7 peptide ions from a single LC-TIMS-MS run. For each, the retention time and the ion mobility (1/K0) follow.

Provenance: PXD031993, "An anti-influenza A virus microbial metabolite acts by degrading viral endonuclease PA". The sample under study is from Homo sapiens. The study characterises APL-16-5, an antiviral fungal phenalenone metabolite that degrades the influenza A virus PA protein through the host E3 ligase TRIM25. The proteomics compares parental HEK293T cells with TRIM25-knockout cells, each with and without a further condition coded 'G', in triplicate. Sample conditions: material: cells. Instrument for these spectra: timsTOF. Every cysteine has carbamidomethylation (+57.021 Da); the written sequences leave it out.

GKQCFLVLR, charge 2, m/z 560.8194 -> 1/K0 0.905, RT 32.7 min
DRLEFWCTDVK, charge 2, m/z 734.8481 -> 1/K0 1.044, RT 48.7 min
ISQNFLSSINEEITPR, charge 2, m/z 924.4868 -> 1/K0 1.146, RT 66.6 min
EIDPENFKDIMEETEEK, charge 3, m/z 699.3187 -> 1/K0 0.932, RT 59.2 min
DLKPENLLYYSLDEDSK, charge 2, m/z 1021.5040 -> 1/K0 1.198, RT 66.4 min
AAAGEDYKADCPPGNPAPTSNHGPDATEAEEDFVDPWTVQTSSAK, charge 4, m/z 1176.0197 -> 1/K0 1.013, RT 53.3 min
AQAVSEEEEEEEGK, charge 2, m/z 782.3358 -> 1/K0 1.029, RT 8.6 min